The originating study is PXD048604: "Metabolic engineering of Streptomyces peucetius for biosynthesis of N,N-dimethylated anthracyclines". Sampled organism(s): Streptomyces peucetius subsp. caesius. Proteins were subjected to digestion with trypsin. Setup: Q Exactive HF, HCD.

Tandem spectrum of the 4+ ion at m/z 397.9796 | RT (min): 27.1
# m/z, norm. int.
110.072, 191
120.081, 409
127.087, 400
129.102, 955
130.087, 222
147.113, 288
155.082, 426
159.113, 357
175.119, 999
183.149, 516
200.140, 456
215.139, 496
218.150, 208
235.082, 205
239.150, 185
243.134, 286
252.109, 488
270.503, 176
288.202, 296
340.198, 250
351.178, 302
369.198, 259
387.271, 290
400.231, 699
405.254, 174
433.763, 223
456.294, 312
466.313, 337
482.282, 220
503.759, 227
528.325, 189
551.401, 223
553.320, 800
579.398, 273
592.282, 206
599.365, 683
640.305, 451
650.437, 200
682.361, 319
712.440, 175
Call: NHVSATLGPIAKPQR
Confidence in the match: firm, 99%
Mods: none
Theoretical neutral mass: 1587.8845 Da
Intensity explained: 33%
Bond coverage: 9 of 14
Neutral mass: 1587.889 Da
Order not fixed by the main ion series: N1-H2, S4-L7, P13-Q14
Labelled peaks: immonium H at 110.072, y1 at 175.119, b2-NH3 at 235.082, b2 at 252.109, y7^3 at 270.503, b3 at 351.178, y3 at 400.231, y7^2 at 405.254, y8^2 at 433.763, y4 at 528.325, b6-H2O at 592.282, y5 at 599.365, y6 at 712.440
Looks chimeric with: LEAIGHR (2+, m/z 398.23): b2 at 243.134, y3 at 369.198, y4 at 482.282, y5 at 553.320, y6 at 682.361